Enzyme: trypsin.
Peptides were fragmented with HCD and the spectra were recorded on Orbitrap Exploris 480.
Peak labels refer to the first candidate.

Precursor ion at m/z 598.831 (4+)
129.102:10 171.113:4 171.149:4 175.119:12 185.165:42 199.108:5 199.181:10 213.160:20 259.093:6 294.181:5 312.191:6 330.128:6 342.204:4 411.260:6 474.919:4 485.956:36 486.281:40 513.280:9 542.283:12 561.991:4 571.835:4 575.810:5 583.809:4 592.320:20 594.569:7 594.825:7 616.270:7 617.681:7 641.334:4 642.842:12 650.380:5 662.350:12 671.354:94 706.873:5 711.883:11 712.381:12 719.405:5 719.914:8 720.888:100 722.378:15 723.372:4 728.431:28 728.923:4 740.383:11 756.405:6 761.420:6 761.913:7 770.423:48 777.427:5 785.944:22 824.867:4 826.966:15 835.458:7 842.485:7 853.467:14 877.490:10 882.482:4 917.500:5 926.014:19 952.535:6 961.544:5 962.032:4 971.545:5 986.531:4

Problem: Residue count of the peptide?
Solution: Length: 21 residues.

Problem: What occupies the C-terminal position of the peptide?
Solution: Residue: arginine (R).

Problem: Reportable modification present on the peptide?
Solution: Negative.

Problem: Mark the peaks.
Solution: y1 +R 175.119 | y7 971.545 | y7 2+ 486.281 | y9 2+ +PD 592.320 | y10 2+ +T 642.842 | y11 2+ +G 671.354 | y12 2+ +V 720.888 | y13 2+ +V 770.423 | y14 2+ +L 826.966 | y15 2+ +T 877.490 | y16 2+ +P 926.014 | y16 3+ 617.681 | b2 +LV 213.160 | b3 +E 342.204 | b5 +EA 542.283 | b7 +PT 740.383 | b8 +L 853.467 | b9 +V 952.535 | y9-NH3 2+ 583.809 | y11-H2O 2+ 662.350 | y12-H2O 2+ 711.883 | y12-NH3 2+ 712.381 | y13-H2O 2+ 761.420 | y13-NH3 2+ 761.913 | y16-NH3 2+ 917.500 | b7-H2O 722.378 | b8-H2O 835.458 | a2 185.165 | precursor-NH3 4+ 594.569 | internal PT-CO 171.113 | internal PT 199.108 | internal EE 259.093 | internal PTL-H2O 294.181 | internal PTL 312.191 | internal EEA 330.128 | internal PTLV 411.260 | precursor-NH3 4+ isotope 594.825

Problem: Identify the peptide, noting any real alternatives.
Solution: LVEEAPTLVVGTPDHVKEFRR (prob. 0.99)

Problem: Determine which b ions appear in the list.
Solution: b2, b3, b5, b7, b8 and b9.

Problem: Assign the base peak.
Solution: Peak m/z 720.888 -> y12 2+: the last 12 residues (VGTPDHVKEFRR), charge 2+.